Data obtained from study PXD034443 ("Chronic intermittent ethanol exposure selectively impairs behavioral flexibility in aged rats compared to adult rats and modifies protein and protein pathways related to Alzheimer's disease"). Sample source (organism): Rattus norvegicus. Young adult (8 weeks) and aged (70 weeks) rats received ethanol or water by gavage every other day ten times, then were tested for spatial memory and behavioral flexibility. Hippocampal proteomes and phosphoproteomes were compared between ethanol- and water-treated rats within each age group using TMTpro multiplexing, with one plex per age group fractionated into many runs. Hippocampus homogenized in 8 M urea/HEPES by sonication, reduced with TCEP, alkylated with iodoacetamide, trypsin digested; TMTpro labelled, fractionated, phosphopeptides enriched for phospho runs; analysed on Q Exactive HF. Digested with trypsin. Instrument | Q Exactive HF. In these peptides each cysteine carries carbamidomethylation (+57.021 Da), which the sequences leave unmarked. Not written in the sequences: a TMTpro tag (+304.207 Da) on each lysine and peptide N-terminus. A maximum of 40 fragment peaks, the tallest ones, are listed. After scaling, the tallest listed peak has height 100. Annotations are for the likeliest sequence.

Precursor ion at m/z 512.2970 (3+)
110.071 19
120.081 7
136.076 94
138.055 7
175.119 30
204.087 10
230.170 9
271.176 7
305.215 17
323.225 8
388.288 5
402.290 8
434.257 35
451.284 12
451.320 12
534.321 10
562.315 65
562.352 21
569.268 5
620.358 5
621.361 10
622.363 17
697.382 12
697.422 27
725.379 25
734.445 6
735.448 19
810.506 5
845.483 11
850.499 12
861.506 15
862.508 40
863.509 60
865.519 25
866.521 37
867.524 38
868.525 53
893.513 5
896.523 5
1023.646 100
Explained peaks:
451.32,y1
697.42,y3
810.51,y4
434.26,b1
562.32,b2
725.38,b3
534.32,a2
697.38,a3
136.08,imm(Y)
305.22,cleaved tag
Plausible peptides:
  EQYLYT[-18.0106]K, highly likely
Chemical formula: C60[13C]14H113N11[15N]4O19; Explained intensity: 33%; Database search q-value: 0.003; Protein match: AFG3 like matrix AAA peptidase subunit 2 (Afg3l2, F1LN92); Protein positions: 611-617; Taxon: Rattus norvegicus; Precursor neutral mass: 1533.869 Da; Order taken from the database: Y5-T6